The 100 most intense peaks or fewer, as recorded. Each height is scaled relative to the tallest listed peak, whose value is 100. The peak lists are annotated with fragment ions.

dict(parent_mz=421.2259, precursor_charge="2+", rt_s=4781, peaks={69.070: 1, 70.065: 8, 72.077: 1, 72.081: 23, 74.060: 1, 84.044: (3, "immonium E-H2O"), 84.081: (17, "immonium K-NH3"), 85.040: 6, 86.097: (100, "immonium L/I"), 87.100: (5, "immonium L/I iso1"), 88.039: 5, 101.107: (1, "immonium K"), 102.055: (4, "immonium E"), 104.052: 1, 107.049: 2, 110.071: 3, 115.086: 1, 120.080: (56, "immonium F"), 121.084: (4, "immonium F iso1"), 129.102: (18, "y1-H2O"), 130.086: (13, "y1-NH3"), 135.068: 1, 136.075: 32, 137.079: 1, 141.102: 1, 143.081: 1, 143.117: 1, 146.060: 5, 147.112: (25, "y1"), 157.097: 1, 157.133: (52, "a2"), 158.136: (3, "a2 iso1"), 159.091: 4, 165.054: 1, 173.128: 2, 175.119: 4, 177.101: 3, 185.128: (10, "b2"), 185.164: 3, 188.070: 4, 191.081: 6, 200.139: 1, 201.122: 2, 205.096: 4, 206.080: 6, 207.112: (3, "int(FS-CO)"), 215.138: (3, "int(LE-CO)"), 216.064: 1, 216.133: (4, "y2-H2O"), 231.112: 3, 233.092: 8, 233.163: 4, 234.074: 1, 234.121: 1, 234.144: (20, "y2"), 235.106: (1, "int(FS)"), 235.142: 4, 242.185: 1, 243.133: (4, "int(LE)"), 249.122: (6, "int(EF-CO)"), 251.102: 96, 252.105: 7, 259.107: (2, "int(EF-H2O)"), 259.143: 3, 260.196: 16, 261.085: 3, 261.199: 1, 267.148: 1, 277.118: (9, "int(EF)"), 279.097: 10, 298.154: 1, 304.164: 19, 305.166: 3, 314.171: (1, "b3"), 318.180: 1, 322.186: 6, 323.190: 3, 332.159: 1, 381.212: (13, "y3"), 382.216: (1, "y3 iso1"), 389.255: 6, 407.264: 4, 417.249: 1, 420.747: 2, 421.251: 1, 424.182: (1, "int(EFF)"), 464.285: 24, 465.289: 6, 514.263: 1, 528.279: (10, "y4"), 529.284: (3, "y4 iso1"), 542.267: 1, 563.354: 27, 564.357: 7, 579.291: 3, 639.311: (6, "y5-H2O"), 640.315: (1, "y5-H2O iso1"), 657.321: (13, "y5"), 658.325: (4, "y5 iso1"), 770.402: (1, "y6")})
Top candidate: ALEFFSK (confidence 0.99)
Backbone bonds with an ion: 6 of 6 | Source protein: Uncharacterized protein (MEDL_18128, A0A8S3RA81)

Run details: Source species: Mytilus edulis. Protein cleavage by trypsin. The mass spectrometer was Q Exactive.